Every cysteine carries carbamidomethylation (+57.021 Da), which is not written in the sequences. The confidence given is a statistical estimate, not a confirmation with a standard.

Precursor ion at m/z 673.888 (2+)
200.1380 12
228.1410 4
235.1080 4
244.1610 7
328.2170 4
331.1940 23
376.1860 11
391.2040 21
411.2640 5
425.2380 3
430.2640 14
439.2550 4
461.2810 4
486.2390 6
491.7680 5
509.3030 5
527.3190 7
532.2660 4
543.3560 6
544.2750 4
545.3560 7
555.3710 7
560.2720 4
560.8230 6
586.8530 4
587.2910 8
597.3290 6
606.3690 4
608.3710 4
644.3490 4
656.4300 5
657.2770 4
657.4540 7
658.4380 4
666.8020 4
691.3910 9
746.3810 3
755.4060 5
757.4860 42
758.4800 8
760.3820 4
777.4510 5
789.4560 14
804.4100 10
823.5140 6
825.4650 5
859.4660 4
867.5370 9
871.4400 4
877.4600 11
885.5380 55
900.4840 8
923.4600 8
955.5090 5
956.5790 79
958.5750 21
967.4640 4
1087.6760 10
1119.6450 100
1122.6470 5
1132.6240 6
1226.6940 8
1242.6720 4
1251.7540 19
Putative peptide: NIYAQTLLVSPK, probability 0.99
Mods: none
Formula: C62H103N15O18
Theoretical neutral mass: 1345.7606 Da
Share of listed intensity explained: 56%
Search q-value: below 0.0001
Observed mass: 1345.761 Da
Order taken from the database: N1-I2, P11-K12
Labelled peaks:
a2 200.1380
int(YA) 235.1080
y2 244.1610
y3 331.1940
b3 391.2040
y4 430.2640
y5 543.3560
y6 656.4300
y7 757.4860
b7 804.4100
y8-H2O 867.5370
y8 885.5380
b8-NH3 900.4840
y9 956.5790
y10 1119.6450

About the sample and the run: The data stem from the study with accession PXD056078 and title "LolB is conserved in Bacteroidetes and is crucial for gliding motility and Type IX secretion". Organism: Flavobacterium johnsoniae. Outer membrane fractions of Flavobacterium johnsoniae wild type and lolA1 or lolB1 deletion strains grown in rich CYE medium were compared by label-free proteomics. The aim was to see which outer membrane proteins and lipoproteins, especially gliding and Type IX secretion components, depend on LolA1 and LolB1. Digestion enzyme: trypsin. Measurements were performed with timsTOF Pro as the instrument.